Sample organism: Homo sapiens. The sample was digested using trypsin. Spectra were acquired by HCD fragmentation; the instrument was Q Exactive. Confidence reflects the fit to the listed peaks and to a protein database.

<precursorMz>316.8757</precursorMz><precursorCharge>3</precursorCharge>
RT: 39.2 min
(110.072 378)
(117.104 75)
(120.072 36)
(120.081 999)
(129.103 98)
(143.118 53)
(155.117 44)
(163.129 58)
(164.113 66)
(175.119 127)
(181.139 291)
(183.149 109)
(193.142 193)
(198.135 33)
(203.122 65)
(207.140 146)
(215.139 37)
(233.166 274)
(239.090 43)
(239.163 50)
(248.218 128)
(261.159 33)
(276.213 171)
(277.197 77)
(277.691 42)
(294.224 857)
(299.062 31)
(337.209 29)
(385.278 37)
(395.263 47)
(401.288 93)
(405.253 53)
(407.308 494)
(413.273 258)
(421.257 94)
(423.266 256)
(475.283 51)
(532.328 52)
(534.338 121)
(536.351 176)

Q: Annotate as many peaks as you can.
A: imm H (110.072), y1-H2O (163.129), y1-NH3 (164.113), y1 (181.139), b3-H2O^2 (198.135), b3^2 (207.140), a2 (248.218), b2 (276.213), y2-NH3 (277.197), y2 (294.224), y5^2 (337.209), a3 (385.278), b3-H2O (395.263), y3-H2O (405.253), b3 (413.273), y3 (423.266), y4 (536.351)

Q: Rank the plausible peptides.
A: R[+6.0201]IHLELR[+6.0201]
Reliability: almost certain
Next best: nothing close

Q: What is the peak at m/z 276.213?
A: The annotation at m/z 276.213 is b2, which stands for the first 2 residues (RI), charge 1+.

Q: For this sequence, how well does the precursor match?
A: With a calculated m/z of 316.8762, the error comes to -1.5 ppm.